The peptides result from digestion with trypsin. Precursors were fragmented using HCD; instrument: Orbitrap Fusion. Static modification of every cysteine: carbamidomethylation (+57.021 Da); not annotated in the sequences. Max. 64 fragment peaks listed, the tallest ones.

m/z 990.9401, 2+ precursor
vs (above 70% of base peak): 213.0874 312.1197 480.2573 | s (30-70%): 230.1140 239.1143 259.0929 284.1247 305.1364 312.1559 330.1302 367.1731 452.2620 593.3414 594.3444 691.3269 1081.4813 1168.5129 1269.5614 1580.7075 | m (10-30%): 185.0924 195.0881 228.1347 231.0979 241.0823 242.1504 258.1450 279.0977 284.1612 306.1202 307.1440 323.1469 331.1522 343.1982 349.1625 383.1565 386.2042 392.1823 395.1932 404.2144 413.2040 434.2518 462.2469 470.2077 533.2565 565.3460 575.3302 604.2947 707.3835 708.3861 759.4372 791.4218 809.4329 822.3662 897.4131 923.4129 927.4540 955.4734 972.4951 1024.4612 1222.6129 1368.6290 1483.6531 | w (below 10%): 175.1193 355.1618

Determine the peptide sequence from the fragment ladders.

Precursor m/z = 990.9401, charge = 2+, neutral mass = 1979.866 Da.

In the y series, reading runs from the C-terminus and begins at water plus a proton (19.018):
y(n) 404.2144: +385.1966 = a stretch of undetermined residues
y(n) 533.2565: +129.0421 = E
y(n) 604.2947: +71.0382 = A
y(n) 691.3269: +87.0322 = S
y(n) 822.3662: +131.0393 = M
y(n) 923.4129: +101.0467 = T
y(n) 1024.4612: +101.0483 = T
y(n) 1081.4813: +57.0201 = G
y(n) 1168.5129: +87.0316 = S
y(n) 1269.5614: +101.0485 = T
y(n) 1368.6290: +99.0676 = V
y(n) 1483.6531: +115.0241 = D
y(n) 1580.7075: +97.0544 = P
Last y ion to whole peptide (MH+): 400.17 = a stretch of undetermined residues

b series, N-terminal end first, starting from the mass of a proton (1.007):
b2 259.0929: +258.0856 = perhaps E + E
b3 330.1302: +71.0373 = A

b 330.1302 plus y 1580.7075 differs from the neutral mass plus two protons by 71.04 = A

The steps fix (258.0856 Da)AAPDVTSGTTMSAE(385.1966 Da), where a mass stands for residues that they leave open.

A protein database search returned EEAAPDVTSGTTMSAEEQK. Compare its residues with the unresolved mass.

EE weighs 258.085, for the gap of 258.0856.
EQK weighs 385.196, for the gap of 385.1966.
Whole peptide: calculated 1979.863 Da, measured 1979.866.

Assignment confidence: 99%
Assignments:
- 231.0979: a2
- 241.0823: b2-H2O
- 258.1450: y2-NH3
- 259.0929: b2
- 284.1247: int(APD)
- 312.1197: b3-H2O
- 312.1559: int(PDV)
- 330.1302: b3
- 355.1618: int(AAPD)
- 383.1565: b4-H2O
- 386.2042: y3-H2O
- 404.2144: y3
- 413.2040: int(PDVT)
- 533.2565: y4
- 604.2947: y5
- 691.3269: y6
- 822.3662: y7
- 923.4129: y8
- 1024.4612: y9
- 1081.4813: y10
- 1168.5129: y11
- 1269.5614: y12
- 1368.6290: y13
- 1483.6531: y14
- 1580.7075: y15